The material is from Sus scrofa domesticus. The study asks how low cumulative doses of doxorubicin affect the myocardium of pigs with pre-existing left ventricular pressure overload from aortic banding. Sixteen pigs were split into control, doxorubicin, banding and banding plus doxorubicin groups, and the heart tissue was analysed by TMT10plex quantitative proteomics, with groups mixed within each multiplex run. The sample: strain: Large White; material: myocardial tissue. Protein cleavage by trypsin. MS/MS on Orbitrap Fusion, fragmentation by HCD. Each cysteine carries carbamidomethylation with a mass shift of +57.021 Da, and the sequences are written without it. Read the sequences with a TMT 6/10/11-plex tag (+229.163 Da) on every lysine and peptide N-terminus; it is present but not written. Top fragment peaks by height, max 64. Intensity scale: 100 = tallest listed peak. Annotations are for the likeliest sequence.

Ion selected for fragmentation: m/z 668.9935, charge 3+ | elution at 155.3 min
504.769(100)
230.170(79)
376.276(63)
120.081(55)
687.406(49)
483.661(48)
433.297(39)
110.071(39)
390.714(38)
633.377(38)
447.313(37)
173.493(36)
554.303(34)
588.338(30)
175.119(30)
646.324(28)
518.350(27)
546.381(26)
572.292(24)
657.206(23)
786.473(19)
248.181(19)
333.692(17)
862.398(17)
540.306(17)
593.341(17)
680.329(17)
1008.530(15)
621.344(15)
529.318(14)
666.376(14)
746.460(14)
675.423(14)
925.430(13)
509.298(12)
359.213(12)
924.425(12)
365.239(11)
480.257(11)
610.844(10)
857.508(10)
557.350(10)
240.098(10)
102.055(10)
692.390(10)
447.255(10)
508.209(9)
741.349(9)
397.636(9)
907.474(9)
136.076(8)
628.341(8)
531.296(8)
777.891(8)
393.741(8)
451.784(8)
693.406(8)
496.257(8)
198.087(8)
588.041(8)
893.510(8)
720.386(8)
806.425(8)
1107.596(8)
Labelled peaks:
102.055: imm(E)
120.081: imm(F)
175.119: y1
230.170: cleaved tag
359.213: b1
480.257: y4
531.296: b3
572.292: y10++
593.341: y5
646.324: b4
680.329: y12++
862.398: b6
Putative IDs:
* ETADTDTAEQVIASFR, carrying a sodium ion in place of a proton (+21.982 Da) at an undetermined site (0.40)
Measured neutral mass: 2003.959 Da